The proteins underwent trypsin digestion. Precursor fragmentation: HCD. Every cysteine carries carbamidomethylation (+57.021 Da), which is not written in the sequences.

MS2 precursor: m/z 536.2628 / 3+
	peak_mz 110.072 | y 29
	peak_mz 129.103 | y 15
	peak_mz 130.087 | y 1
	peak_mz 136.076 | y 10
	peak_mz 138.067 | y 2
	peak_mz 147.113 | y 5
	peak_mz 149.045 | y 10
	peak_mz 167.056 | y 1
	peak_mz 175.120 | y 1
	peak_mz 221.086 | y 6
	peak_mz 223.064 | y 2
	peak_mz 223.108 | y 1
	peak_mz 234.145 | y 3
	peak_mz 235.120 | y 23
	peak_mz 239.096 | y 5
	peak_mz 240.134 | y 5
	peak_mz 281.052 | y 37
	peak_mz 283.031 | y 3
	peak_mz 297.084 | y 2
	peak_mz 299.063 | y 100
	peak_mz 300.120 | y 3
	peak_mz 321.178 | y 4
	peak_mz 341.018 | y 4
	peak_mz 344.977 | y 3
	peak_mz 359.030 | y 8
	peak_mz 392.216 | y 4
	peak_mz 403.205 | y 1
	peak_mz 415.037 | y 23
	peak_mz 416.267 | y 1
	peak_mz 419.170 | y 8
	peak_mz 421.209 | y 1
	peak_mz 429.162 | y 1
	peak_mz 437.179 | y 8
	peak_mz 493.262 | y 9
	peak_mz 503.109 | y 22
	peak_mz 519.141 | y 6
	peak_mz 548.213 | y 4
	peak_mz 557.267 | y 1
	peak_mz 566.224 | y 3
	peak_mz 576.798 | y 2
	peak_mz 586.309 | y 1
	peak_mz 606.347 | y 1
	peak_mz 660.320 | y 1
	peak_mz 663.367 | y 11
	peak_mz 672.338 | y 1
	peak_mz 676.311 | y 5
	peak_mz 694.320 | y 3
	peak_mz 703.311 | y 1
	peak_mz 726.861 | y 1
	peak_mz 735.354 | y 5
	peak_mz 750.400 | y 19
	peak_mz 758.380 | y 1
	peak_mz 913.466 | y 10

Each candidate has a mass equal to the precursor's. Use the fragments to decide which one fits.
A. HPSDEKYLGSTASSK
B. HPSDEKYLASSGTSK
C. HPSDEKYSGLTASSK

Result: C, HPSDEKYSGLTASSK.

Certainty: 99%
Ion assignments: 110.072 = imm H, 129.103 = y1-H2O, 130.087 = y1-NH3, 136.076 = imm Y, 147.113 = y1, 234.145 = y2, 235.120 = b2, 300.120 = internal-PSD, 321.178 = y3, 392.216 = y4, 419.170 = b4-H2O, 421.209 = internal-EKY, 429.162 = internal-PSDE, 437.179 = b4, 493.262 = y5, 548.213 = b5-H2O, 566.224 = b5, 576.798 = y11-H2O++, 606.347 = y6, 663.367 = y7, 676.311 = b6-H2O, 694.320 = b6, 735.354 = y14++, 750.400 = y8, 913.466 = y9